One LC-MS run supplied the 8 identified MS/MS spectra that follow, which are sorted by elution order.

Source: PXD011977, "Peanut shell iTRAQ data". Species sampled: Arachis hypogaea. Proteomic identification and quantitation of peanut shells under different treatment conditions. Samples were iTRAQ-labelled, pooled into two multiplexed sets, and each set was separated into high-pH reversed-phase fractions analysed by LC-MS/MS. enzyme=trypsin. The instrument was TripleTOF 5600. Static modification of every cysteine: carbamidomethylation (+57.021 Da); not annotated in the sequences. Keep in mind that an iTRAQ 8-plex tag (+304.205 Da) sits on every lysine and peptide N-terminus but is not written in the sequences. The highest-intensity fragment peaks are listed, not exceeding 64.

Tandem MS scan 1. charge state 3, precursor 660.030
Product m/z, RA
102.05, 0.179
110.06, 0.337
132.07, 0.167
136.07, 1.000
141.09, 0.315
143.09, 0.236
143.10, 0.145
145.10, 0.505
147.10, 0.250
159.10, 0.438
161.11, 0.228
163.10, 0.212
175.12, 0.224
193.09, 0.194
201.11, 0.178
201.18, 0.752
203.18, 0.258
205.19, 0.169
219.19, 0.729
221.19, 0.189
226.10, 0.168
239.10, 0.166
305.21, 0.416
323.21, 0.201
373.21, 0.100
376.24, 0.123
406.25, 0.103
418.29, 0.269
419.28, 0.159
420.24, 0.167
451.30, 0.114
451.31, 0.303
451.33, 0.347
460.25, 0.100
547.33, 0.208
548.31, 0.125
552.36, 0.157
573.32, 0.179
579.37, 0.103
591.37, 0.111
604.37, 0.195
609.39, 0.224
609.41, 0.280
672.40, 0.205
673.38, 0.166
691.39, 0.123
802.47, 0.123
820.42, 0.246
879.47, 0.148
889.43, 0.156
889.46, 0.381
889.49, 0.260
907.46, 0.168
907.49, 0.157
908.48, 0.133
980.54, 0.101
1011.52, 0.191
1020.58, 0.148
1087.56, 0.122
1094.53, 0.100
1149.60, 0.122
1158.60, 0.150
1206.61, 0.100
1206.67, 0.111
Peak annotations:
* 451.31 = y1
* 552.36 = y2
* 609.39 = y3
* 1158.60 = y8
* 418.29 = b1
* 547.33 = b2
* 604.37 = b3
* 691.39 = b4
* 820.42 = b5
* 907.46 = b6
* 1149.60 = b8
* 1206.61 = b9
* 591.37 = y3-H2O
* 673.38 = b4-H2O
* 889.46 = b6-H2O
* 879.47 = a6
* 305.21 = tag ion
Likeliest peptide: IEGSESLEGYGTK (confident, 99%)

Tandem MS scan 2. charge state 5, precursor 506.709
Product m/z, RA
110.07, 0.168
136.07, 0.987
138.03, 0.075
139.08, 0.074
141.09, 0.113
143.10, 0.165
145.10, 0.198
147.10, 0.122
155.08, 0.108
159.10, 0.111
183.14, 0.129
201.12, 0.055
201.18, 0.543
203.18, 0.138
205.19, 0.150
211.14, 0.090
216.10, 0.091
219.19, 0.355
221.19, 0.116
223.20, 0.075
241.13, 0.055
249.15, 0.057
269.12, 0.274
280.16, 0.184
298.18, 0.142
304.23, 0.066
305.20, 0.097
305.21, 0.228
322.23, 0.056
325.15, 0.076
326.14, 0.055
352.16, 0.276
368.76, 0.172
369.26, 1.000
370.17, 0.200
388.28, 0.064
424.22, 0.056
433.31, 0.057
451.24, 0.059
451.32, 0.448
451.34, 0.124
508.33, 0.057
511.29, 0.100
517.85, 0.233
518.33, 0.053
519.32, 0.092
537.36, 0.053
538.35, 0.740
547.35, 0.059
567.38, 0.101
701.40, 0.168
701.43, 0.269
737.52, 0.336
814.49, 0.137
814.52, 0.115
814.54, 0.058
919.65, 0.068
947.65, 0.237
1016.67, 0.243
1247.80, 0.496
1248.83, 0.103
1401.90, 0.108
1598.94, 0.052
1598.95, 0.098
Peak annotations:
* 451.32 = y1
* 538.35 = y2
* 701.40 = y3
* 814.49 = y4
* 737.52 = b1
* 369.26 = b1++
* 947.65 = b3
* 517.85 = b4++
* 567.38 = b5++
* 1247.80 = b6
* 701.43 = b8++
* 1016.67 = b4-H2O
* 1598.95 = b10-H2O
* 919.65 = a3
* 269.12 = internal-NPG
* 298.18 = internal-PLS
* 370.17 = internal-PGNT
Likeliest peptide: KPLSVNPGNTVLYSK (confident, 99%)

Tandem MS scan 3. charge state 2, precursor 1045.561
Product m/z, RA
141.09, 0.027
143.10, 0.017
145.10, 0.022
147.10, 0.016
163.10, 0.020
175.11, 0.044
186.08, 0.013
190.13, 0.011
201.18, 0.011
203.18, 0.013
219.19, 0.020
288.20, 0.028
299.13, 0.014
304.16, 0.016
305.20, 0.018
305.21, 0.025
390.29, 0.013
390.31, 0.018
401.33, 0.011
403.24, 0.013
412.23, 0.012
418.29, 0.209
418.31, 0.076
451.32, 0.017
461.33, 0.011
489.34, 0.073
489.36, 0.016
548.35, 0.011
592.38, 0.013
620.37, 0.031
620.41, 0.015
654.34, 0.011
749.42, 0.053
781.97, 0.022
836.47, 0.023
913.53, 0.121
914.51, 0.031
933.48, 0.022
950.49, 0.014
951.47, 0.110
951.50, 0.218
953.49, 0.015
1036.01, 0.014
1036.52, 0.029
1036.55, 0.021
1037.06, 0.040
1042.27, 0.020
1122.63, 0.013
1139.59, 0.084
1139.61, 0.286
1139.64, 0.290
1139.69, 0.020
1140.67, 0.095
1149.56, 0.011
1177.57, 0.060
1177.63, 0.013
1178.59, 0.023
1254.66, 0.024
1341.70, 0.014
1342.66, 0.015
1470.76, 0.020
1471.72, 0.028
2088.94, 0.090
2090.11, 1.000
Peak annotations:
* 304.16 = y2
* 1139.61 = y10
* 418.29 = b1
* 489.34 = b2
* 620.37 = b3
* 749.42 = b4
* 951.47 = b6
* 1177.57 = b8
* 933.48 = b6-H2O
* 592.38 = a3
* 1036.52 = parent-H2O++
* 305.21 = tag ion
Likeliest peptide: IAMESDPEPSNLVVER (fairly confident, 90%)

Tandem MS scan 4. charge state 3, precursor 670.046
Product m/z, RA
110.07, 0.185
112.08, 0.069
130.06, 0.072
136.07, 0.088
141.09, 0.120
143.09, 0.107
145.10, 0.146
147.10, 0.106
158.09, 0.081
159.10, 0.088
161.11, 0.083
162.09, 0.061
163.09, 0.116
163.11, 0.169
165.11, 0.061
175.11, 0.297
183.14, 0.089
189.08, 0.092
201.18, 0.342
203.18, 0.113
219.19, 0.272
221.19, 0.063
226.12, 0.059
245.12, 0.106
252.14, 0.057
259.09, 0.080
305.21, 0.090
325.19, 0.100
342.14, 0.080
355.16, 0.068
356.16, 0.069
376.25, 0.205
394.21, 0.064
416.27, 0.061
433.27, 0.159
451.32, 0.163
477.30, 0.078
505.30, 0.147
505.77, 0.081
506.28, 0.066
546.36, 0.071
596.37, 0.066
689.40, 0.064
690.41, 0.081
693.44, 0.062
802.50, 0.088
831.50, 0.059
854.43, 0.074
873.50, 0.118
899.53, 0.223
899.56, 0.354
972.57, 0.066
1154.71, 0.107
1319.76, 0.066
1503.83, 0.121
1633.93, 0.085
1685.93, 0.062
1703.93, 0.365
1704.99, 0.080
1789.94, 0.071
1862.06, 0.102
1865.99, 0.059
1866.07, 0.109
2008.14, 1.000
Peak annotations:
* 689.40 = y6
* 899.53 = y8
* 1154.71 = y10
* 1503.83 = y13
* 376.25 = b1
* 505.30 = b2
* 854.43 = b5
* 505.77 = b6++
* 245.12 = y2-NH3
* 477.30 = a2
* 2008.14 = parent
Likeliest peptide: AEFSDRVPINSIISR (fairly confident, 90%)

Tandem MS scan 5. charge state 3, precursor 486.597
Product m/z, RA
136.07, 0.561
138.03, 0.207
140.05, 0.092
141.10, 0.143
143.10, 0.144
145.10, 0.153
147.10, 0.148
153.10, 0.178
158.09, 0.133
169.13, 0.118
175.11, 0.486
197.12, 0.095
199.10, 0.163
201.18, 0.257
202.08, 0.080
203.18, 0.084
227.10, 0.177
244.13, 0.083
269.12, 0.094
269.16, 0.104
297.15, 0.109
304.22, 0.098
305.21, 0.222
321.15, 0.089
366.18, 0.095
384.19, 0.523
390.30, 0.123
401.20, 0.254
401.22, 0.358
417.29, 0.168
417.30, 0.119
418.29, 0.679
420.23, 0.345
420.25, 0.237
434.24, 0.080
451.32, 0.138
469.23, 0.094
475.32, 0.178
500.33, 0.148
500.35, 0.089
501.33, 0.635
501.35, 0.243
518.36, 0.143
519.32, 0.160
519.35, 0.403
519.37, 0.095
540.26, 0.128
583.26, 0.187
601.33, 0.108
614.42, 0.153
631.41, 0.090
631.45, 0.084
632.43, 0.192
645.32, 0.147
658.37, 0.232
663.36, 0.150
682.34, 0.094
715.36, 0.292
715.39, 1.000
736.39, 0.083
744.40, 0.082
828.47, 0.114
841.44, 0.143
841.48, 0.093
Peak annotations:
* 583.26 = y4
* 682.34 = y5
* 663.36 = b4
* 321.15 = y2-NH3
Likeliest peptide: DVSGLVNMYR (fairly confident, 90%)

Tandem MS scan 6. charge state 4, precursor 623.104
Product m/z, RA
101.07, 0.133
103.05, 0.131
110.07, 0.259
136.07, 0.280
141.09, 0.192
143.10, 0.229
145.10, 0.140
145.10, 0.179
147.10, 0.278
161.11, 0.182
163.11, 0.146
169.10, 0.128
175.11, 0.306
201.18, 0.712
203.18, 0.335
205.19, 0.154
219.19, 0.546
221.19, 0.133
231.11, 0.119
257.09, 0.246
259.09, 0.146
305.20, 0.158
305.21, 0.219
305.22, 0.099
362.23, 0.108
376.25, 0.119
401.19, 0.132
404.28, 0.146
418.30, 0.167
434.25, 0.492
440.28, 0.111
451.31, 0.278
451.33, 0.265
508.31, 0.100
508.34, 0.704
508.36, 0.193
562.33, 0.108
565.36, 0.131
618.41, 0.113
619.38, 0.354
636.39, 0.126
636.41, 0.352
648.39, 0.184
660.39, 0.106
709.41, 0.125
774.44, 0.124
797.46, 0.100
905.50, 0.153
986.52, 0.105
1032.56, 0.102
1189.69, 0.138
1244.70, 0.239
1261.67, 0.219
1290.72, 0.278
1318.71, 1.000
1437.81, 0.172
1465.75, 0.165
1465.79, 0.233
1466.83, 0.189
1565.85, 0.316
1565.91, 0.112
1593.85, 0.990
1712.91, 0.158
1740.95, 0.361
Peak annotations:
* 451.33 = y1
* 508.34 = y2
* 636.41 = y3
* 434.25 = b1
* 1318.71 = b9
* 1465.75 = b10
* 1593.85 = b11
* 619.38 = y3-NH3
* 1290.72 = a9
* 1565.85 = a11
Likeliest peptide: EQFGRPIGEFQFIQGK (fairly confident, 90%)

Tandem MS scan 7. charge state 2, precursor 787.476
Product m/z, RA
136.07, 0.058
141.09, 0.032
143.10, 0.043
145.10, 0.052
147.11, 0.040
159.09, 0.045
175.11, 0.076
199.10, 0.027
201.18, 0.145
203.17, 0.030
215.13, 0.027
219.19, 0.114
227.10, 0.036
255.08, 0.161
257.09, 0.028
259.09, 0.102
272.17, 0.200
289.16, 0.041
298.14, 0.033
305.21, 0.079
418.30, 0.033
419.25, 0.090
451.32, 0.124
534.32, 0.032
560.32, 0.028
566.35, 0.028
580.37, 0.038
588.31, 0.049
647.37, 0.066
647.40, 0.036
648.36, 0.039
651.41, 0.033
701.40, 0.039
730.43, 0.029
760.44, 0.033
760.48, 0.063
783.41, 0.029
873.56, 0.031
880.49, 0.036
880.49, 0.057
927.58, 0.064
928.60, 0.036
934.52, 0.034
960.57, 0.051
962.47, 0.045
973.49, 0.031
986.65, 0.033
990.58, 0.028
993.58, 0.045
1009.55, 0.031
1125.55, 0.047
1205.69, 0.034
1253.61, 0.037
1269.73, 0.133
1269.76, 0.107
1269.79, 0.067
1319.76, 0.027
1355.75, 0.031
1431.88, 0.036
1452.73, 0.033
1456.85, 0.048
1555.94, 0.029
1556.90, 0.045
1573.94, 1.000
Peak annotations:
* 289.16 = y2
* 588.31 = y5
* 701.40 = y6
* 927.58 = y8
* 419.25 = b1
* 647.37 = b3
* 760.44 = b4
Likeliest peptide: NLDLLLGLENR (fairly confident, 90%)

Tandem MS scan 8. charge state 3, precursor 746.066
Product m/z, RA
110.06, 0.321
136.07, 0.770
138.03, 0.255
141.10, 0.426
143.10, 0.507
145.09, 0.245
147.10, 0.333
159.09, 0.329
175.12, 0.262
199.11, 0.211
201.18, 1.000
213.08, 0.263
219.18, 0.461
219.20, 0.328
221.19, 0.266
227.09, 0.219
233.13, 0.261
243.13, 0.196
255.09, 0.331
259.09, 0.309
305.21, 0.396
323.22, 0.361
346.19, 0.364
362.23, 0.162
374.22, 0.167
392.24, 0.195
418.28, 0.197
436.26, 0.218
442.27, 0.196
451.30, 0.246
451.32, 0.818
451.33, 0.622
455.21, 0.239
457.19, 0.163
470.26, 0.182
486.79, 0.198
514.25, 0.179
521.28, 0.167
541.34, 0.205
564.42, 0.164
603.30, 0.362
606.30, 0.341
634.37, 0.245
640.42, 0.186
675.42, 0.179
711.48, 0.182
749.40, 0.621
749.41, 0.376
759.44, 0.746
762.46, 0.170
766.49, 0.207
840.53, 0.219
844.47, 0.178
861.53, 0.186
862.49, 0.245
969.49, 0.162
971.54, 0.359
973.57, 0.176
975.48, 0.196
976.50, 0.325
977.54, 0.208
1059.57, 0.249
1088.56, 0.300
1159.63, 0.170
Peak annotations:
* 346.19 = y3
* 975.48 = y8
* 1088.56 = y9
* 392.24 = b1
* 634.37 = b3
* 749.40 = b4
* 862.49 = b5
* 844.47 = b5-H2O
* 1059.57 = b7-H2O
Likeliest peptide: SLEDINTALMQIQEGNR (fairly confident, 90%)